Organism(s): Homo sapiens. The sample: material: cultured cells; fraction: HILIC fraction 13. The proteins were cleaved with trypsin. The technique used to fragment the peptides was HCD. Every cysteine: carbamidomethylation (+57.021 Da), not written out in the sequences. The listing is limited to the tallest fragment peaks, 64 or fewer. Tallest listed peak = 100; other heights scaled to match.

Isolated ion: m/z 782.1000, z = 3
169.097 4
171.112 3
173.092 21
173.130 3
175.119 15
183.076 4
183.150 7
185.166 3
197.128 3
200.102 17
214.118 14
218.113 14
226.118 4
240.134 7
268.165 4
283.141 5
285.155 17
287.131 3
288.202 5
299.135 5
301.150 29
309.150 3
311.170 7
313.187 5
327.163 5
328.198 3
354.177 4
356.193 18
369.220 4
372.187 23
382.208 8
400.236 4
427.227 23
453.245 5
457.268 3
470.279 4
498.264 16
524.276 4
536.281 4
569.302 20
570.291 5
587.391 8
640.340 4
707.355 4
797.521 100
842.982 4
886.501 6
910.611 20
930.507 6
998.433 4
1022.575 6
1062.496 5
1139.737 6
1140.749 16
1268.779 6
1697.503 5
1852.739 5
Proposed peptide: TAQALSSGSGSQETKIPISLVLR selected as M+1, 90%
Formula: C100H175N29O35
Taxon: Homo sapiens
Order not fixed by the main ion series: T1-A2, L5-S6, G8-Q12, T14-K15, P17-I18, S19-V21
Assignments:
797.521	y7
301.150	b3
372.187	b4
173.092	b2
910.611	y8
200.102	int(AQ)
1140.749	y10 M+1
175.119	y1
587.391	y5
886.501	y17 2+
1139.737	y10
1268.779	y11
288.202	y2
313.187	int(QAL)
283.141	b3-H2O
842.982	y16 2+
354.177	b4-H2O